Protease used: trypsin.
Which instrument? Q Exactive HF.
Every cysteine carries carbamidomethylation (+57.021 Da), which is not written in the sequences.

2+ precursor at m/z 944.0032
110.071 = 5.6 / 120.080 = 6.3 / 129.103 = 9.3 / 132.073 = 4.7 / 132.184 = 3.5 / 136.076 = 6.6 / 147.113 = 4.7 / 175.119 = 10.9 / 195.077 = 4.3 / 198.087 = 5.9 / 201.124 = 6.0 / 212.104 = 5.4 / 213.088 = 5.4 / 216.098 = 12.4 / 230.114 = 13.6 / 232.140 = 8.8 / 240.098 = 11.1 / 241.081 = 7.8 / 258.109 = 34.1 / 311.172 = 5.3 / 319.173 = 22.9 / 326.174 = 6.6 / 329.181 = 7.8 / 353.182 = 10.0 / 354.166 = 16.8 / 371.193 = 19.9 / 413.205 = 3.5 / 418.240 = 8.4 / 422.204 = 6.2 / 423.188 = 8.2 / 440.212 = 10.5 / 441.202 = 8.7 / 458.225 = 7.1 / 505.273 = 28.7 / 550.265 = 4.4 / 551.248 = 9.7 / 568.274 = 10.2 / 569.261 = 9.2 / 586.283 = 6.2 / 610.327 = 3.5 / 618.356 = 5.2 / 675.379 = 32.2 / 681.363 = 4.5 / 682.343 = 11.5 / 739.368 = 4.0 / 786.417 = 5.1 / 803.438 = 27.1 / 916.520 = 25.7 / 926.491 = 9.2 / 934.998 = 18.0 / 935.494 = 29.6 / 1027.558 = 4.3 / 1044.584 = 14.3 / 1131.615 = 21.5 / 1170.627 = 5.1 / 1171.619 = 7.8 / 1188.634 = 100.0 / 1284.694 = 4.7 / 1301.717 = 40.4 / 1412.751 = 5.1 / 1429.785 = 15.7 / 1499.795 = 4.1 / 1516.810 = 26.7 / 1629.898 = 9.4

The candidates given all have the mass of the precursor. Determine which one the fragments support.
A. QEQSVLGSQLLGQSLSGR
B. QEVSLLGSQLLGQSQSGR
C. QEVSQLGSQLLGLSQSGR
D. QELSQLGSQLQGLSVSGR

Chosen: D (QELSQLGSQLQGLSVSGR). Totals of matched b and y ions: 5 for A, 5 for B, 5 for C and 20 for D.

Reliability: 99%
Labelled peaks: 175.119 y1; 198.087 int. SQ-H2O; 201.124 int. LS; 216.098 int. SQ; 230.114 a2; 232.140 y2; 240.098 b2-H2O; 241.081 b2-NH3; 258.109 b2; 311.172 int. LSQ-H2O; 319.173 y3; 329.181 int. LSQ; 353.182 b3-H2O; 354.166 b3-NH3; 371.193 b3; 418.240 y4; 440.212 b4-H2O; 441.202 b4-NH3; 458.225 b4; 505.273 y5; 568.274 b5-H2O; 569.261 b5-NH3; 586.283 b5; 618.356 y6; 675.379 y7; 681.363 b6-H2O; 682.343 b6-NH3; 739.368 b7-NH3; 786.417 y8-NH3; 803.438 y8; 916.520 y9; 934.998 p-H2O²⁺; 935.494 p-NH3²⁺; 1027.558 y10-NH3; 1044.584 y10; 1131.615 y11; 1170.627 y12-H2O; 1188.634 y12; 1284.694 y13-NH3; 1301.717 y13; 1412.751 y14-NH3; 1429.785 y14; 1499.795 y15-NH3; 1516.810 y15; 1629.898 y16